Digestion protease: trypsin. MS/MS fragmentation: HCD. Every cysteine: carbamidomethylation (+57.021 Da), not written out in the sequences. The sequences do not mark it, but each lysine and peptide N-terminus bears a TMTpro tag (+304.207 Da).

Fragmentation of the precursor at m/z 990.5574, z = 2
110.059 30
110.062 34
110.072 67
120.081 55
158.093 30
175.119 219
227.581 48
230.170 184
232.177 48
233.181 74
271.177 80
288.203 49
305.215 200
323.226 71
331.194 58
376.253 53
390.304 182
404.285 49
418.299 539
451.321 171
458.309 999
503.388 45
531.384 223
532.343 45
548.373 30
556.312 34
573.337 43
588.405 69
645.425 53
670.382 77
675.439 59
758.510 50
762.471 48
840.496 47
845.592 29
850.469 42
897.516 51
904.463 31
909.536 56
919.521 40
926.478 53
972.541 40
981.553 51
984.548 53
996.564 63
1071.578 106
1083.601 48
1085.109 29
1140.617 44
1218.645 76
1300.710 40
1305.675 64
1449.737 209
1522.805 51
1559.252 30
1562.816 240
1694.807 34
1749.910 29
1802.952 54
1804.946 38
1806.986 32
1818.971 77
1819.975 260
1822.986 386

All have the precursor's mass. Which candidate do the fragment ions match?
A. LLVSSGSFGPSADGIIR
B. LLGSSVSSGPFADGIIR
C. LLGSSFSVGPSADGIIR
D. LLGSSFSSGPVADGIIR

Answer: D (LLGSSFSSGPVADGIIR).

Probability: 0.99
What each peak is: 175.119 y1; 288.203 y2; 458.309 y4; 573.337 y5; 840.496 y8; 897.516 y9; 984.548 y10; 1071.578 y11; 1218.645 y12; 1305.675 y13; 1449.737 y15; 1562.816 y16; 418.299 b1; 531.384 b2; 588.405 b3; 675.439 b4; 762.471 b5; 909.536 b6; 996.564 b7; 1083.601 b8; 1140.617 b9; 1522.805 b13; 158.093 y1-NH3; 271.177 y2-NH3; 556.312 y5-NH3; 390.304 a1; 503.388 a2; 981.553 p-H2O++; 120.081 immonium F; 305.215 cleaved tag